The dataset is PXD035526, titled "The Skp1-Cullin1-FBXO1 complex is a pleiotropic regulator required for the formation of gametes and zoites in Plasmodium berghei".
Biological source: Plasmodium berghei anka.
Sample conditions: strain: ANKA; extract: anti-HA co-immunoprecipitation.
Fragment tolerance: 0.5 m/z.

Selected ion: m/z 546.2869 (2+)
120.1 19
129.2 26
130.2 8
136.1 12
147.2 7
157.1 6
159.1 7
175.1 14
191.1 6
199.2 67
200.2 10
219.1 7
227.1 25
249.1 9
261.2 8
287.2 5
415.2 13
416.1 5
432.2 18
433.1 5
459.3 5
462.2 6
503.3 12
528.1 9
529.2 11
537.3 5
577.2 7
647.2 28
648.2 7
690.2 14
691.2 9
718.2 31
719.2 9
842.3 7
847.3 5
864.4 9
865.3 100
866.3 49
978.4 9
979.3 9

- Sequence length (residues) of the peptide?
  Its length is 9 residues.

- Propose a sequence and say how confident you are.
  IIFATNPC[Carbamidomethyl]R
Confidence: high

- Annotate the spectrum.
  * 120.1 = imm. F
* 157.1 = y(1)-H2O
* 175.1 = y(1)
* 199.2 = a(2)
* 227.1 = b(2)
* 415.2 = y(3)-NH3
* 416.1 = y(3)-NH3 M+1
* 432.2 = y(3)
* 529.2 = y(4)-NH3
* 537.3 = precursor-H2O++
* 647.2 = y(5)
* 648.2 = y(5) M+1
* 718.2 = y(6)
* 719.2 = y(6) M+1
* 847.3 = y(7)-H2O
* 865.3 = y(7)
* 866.3 = y(7) M+1
* 978.4 = y(8)

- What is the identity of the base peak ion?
  m/z: 865.3 | Ion: y(7) | Description: the last 7 residues (FATNPCR), charge 1+

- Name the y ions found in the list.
  y1, y3, y5, y6, y7 and y8.

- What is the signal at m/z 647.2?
  The peak at m/z 647.2 is y(5): the last 5 residues (TNPCR), charge 1+.

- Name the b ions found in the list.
  b2.